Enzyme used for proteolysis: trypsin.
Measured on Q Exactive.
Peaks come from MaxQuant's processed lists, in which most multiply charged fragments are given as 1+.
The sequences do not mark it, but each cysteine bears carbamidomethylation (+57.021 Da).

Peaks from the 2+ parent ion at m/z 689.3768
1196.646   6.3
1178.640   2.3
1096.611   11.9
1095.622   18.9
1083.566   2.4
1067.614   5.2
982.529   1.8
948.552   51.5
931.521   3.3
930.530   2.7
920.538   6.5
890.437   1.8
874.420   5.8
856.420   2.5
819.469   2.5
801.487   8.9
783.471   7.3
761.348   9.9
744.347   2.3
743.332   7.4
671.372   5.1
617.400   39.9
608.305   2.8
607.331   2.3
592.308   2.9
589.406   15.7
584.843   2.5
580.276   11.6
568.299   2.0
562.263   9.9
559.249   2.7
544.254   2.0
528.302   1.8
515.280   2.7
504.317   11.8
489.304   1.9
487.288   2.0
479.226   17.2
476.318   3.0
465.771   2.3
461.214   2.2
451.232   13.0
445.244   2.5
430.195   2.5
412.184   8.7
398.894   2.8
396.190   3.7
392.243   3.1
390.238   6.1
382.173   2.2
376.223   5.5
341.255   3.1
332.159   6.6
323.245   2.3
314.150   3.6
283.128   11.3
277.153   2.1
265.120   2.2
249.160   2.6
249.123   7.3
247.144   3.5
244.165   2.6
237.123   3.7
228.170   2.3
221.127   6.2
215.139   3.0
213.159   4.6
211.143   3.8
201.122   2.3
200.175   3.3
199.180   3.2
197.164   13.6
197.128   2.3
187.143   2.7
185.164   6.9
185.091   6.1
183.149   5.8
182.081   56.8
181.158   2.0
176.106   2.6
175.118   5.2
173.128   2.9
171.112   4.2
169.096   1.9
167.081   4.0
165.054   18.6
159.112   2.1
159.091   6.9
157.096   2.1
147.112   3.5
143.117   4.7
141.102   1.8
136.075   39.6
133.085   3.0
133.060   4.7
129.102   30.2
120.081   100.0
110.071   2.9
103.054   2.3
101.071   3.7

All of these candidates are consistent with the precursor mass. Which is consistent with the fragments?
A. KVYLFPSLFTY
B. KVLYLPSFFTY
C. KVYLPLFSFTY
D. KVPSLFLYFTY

It is B, KVLYLPSFFTY. Matched ions (b and y): 8 for A, 11 for B, 8 for C and 6 for D.

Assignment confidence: 99%
Peak identities: 182.081 [y1], 283.128 [y2], 430.195 [y3], 761.348 [y6], 228.170 [b2], 341.255 [b3], 504.317 [b4], 617.400 [b5], 801.487 [b7], 948.552 [b8], 1095.622 [b9], 265.120 [y2-H2O], 412.184 [y3-H2O], 559.249 [y4-H2O], 743.332 [y6-H2O], 856.420 [y7-H2O], 211.143 [b2-NH3], 323.245 [b3-H2O], 487.288 [b4-NH3], 783.471 [b7-H2O], 392.243 [b7-H2O(2+)], 931.521 [b8-NH3], 465.771 [b8-H2O(2+)], 200.175 [a2], 589.406 [a5], 157.096 [internal PS-CO], 167.081 [internal PS-H2O], 185.091 [internal PS], 185.164 [internal VL-CO], 213.159 [internal VL], 221.127 [internal FT-CO], 249.123 [internal FT], 249.160 [internal LY-CO], 277.153 [internal LY], 314.150 [internal PSF-H2O], 332.159 [internal PSF], 376.223 [internal VLY], 382.173 [internal SFF], 390.238 [internal LYL], 396.190 [internal FFT], 445.244 [internal LPSF], 479.226 [internal PSFF], 489.304 [internal VLYL], 580.276 [internal PSFFT], 120.081 [imm F], 136.075 [imm Y]